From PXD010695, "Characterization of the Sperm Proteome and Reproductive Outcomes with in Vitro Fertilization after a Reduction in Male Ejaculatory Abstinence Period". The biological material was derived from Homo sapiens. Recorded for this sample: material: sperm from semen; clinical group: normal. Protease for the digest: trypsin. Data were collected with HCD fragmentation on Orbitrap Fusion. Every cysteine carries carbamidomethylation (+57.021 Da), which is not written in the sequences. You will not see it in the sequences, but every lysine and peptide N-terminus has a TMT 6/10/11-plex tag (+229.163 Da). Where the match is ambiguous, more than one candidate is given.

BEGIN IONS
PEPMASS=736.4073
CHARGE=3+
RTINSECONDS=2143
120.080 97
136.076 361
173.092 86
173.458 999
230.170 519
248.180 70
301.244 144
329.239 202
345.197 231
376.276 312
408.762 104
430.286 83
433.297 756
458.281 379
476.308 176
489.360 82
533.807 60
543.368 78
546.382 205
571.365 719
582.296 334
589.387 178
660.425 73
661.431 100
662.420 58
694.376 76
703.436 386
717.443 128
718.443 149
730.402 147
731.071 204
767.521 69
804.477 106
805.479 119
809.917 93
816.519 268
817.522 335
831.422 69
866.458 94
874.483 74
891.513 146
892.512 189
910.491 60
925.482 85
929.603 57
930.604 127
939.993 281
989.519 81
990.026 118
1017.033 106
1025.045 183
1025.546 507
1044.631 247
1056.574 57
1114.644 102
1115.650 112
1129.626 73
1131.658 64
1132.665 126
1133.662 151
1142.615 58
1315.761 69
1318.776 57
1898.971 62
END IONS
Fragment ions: none
Possible identities: no confident match